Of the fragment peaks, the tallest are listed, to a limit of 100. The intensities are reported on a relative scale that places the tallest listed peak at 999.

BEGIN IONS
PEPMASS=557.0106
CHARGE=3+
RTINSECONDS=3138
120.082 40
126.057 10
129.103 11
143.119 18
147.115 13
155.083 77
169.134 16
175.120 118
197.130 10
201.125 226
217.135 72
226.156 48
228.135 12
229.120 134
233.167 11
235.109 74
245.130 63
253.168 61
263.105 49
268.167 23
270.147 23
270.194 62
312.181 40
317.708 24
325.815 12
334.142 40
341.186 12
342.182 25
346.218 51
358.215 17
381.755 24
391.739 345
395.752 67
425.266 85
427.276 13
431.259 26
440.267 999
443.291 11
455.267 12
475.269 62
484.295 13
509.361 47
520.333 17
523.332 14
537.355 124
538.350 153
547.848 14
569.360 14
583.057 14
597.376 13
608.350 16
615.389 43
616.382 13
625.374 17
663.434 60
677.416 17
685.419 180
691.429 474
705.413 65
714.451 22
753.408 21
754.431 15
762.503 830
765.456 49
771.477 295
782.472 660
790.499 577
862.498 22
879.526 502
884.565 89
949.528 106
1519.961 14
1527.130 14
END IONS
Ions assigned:
* 175.120 = y(1)
* 312.181 = y(2)
* 425.266 = y(3)
* 538.350 = y(4)
* 685.419 = y(5)
* 782.472 = y(6)
* 391.739 = y(6)(2+)
* 879.526 = y(7)
* 440.267 = y(7)(2+)
* 270.194 = b(2)
* 537.355 = b(5)
* 317.708 = b(6)(2+)
* 691.429 = b(7)
* 346.218 = b(7)(2+)
* 790.499 = b(8)
* 395.752 = b(8)(2+)
* 862.498 = y(7)-NH3
* 253.168 = b(2)-NH3
* 520.333 = b(5)-NH3
* 484.295 = b(10)-NH3(2+)
* 509.361 = a(5)
* 663.434 = a(7)
* 762.503 = a(8)
* 155.083 = internal PG
* 169.134 = internal VP-CO
* 197.130 = internal VP
* 217.135 = internal PF-CO
* 245.130 = internal PF
* 268.167 = internal PGL
* 342.182 = internal PPF
* 358.215 = internal PFL
* 455.267 = internal PPFL
* 705.413 = internal PPFLLH
* 120.082 = imm(F)
Interpretation: LRPGLPGVPPFLLHR
Certainty: 99%
Could also be: none in contention
Modified residues: none
Chemical formula: C80H129N23O16
Error: +6.7 ppm
Cleavages seen: 11 of 14
From protein: Putative hydrolase DDAH2 (DDAH2, O95865)
Protein positions: 223-237
Neutral mass: 1668.010 Da

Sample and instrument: The sample comes from Homo sapiens. Note that fragmentation was by HCD.